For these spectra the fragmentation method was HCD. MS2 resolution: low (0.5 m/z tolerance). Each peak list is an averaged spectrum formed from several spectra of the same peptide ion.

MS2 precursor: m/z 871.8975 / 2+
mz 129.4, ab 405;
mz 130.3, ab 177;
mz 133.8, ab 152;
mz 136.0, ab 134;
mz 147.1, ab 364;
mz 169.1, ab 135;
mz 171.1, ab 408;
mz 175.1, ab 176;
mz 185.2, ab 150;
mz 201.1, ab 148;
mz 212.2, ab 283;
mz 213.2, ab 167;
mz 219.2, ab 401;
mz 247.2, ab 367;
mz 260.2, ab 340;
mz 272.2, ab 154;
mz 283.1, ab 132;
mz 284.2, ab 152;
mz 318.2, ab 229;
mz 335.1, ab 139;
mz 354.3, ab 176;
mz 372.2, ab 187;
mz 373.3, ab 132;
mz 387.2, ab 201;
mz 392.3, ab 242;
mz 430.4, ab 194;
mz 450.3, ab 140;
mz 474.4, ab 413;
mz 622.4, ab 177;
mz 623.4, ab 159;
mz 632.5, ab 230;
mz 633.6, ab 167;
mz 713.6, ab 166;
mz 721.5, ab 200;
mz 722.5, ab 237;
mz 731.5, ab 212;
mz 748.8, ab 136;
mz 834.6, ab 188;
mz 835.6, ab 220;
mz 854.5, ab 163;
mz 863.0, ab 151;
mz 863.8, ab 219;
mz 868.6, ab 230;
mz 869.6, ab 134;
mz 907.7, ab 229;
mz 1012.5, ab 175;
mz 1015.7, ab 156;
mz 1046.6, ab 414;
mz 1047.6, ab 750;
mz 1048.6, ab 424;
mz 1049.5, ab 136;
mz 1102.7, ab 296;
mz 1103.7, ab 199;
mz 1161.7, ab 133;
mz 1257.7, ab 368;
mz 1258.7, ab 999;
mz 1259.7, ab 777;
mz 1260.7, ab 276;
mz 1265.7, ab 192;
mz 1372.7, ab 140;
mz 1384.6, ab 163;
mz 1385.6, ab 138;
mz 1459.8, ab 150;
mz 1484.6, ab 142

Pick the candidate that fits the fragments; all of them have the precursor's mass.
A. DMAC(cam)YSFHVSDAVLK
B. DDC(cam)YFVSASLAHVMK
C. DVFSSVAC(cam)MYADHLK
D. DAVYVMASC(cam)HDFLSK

DMAC(cam)YSFHVSDAVLK, candidate A.

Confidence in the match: 99%
Interpreted peaks:
* 136.0 = imm Y
* 147.1 = y1
* 219.2 = a2
* 247.2 = b2
* 260.2 = y2
* 318.2 = b3
* 430.4 = y4
* 450.3 = a4
* 632.5 = y6
* 713.6 = y12++ or y7-H2O
* 731.5 = y7
* 863.0 = p-H2O++
* 868.6 = y8
* 869.6 = y8 iso1
* 1012.5 = b8
* 1015.7 = y9
* 1102.7 = y10
* 1103.7 = y10 iso1
* 1265.7 = y11
* 1384.6 = b12
* 1385.6 = b12 iso1